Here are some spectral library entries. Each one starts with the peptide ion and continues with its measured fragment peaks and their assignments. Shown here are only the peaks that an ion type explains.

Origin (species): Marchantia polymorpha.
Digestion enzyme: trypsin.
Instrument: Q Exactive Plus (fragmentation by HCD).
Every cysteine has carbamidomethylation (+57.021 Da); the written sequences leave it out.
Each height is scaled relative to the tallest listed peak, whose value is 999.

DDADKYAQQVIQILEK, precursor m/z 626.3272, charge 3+
(101.071,497) [imm Q]
(102.055,98) [imm E]
(129.102,420) [y1-H2O]
(130.085,109) [y1-NH3]
(136.075,193) [imm Y]
(147.112,244) [y1]
(187.071,71) [internal-DA]
(203.066,443) [a2]
(231.060,653) [b2]
(242.149,259) [internal-IQ]
(244.128,62) [internal-DK]
(258.145,148) [y2-H2O]
(276.154,160) [y2]
(302.098,116) [b3]
(341.216,103) [internal-QVI]
(355.231,125) [internal-IQI]
(389.240,253) [y3]
(390.161,70) [b7²⁺]
(417.121,62) [b4]
(454.191,145) [b8²⁺]
(454.300,69) [internal-VIQI]
(502.320,199) [y4]
(518.221,101) [b9²⁺]
(613.359,121) [y5-NH3]
(630.382,283) [y5]
(690.270,90) [b6-H2O]
(708.279,146) [b6]
(743.464,999) [y6]
(779.316,233) [b7]
(779.918,62) [y13-NH3²⁺]
(823.949,134) [y14²⁺]
(842.531,384) [y7]
(890.349,68) [b8-NH3]
(907.367,216) [b8]
(953.561,87) [y8-NH3]
(970.586,171) [y8]
(1018.409,89) [b9-NH3]
(1035.428,196) [b9]
(1134.495,80) [b10]
(1169.703,100) [y10]
Certainty: almost certain

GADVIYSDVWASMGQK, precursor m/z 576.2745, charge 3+
(101.071,339) [a2]
(104.053,368) [imm M]
(129.066,441) [b2]
(129.102,139) [y1-H2O]
(130.086,97) [y1-NH3]
(136.076,487) [imm Y]
(147.113,207) [y1]
(159.077,66) [internal-AS]
(159.091,999) [imm W]
(187.073,157) [internal-AD]
(187.107,354) [internal-DV-CO]
(215.102,159) [internal-DV]
(219.080,71) [internal-SM]
(244.092,736) [b3]
(249.159,247) [internal-IY-CO]
(277.153,99) [internal-IY]
(315.166,406) [y3-NH3]
(328.187,108) [internal-DVI]
(332.193,348) [y3]
(343.160,430) [b4]
(348.119,80) [internal-YSD-H2O]
(366.128,182) [internal-YSD]
(395.680,225) [y7-NH3²⁺]
(404.194,76) [y7²⁺]
(428.249,119) [a5]
(456.245,160) [b5]
(463.232,203) [y4]
(465.197,68) [internal-YSDV]
(479.213,67) [internal-IYSD]
(550.265,684) [y5]
(619.305,79) [b6]
(621.302,835) [y6]
(807.380,692) [y7]
(821.364,67) [b8]
(906.453,80) [y8]
(1021.480,93) [y9]
(1108.505,210) [y10]
(1271.573,107) [y11]
Certainty: almost certain

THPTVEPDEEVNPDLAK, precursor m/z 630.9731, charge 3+
(102.055,669) [imm E]
(129.102,240) [y1-H2O]
(130.086,167) [y1-NH3]
(147.113,329) [y1]
(185.091,117) [internal-PD-CO]
(201.123,177) [y2-NH3]
(212.103,95) [internal-NP]
(213.086,690) [internal-PD]
(214.118,143) [internal-VN]
(218.149,288) [y2]
(239.113,536) [b2]
(245.076,99) [internal-DE]
(259.092,114) [internal-EE]
(280.166,110) [internal-PTV-H2O]
(298.174,86) [internal-PTV]
(326.170,163) [internal-VEP]
(331.233,270) [y3]
(342.129,331) [internal-EPD]
(397.209,108) [internal-PDLA]
(427.219,574) [internal-PTVE]
(437.215,102) [b4]
(440.211,91) [internal-EVNP]
(471.171,238) [internal-EPDE]
(518.273,232) [b5-H2O]
(536.287,206) [b5]
(543.312,999) [y5]
(604.791,132) [y11-H2O²⁺]
(613.798,265) [y11²⁺]
(640.328,112) [y6-NH3]
(647.316,121) [b6-H2O]
(657.355,908) [y6]
(665.323,997) [b6]
(756.425,582) [y7]
(877.405,253) [b8]
(885.467,293) [y8]
(1006.443,323) [b9]
(1014.507,179) [y9]
(1129.539,119) [y10]
(1135.488,434) [b10]
Certainty: almost certain